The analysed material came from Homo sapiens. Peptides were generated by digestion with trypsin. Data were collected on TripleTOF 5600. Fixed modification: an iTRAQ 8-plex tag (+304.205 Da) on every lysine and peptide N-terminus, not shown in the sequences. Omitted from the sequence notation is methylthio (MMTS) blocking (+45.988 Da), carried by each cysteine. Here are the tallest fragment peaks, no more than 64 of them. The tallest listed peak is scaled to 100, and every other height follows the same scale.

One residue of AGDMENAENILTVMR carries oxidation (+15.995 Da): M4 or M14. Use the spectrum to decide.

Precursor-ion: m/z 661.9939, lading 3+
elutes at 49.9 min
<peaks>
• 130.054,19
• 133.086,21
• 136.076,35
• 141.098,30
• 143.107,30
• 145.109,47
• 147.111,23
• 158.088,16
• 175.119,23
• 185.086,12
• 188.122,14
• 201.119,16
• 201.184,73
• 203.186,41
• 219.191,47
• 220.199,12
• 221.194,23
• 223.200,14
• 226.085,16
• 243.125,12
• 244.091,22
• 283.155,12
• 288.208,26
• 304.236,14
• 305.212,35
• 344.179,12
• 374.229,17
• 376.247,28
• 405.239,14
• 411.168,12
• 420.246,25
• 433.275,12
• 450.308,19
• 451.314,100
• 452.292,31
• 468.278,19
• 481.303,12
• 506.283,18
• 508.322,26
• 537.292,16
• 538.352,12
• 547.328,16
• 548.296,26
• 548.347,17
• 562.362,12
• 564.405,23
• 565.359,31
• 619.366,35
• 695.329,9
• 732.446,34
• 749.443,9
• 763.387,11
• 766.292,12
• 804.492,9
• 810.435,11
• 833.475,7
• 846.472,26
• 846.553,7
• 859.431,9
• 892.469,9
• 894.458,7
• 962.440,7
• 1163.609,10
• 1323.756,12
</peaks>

y5 at 619.366, y6 at 732.446 and y7 at 846.472 can be matched with the modification on M4, but not with it on M14. The modified site is M4, giving AGDM(+15.99)ENAENILTVMR.

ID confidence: 0.99
What each peak is: 305.212 = cleaved tag; 619.366 = y5; 732.446 = y6; 376.247 = b1; 548.296 = b3; 846.472 = y7; 175.119 = y1; 506.283 = y4; 433.275 = b2; 695.329 = b4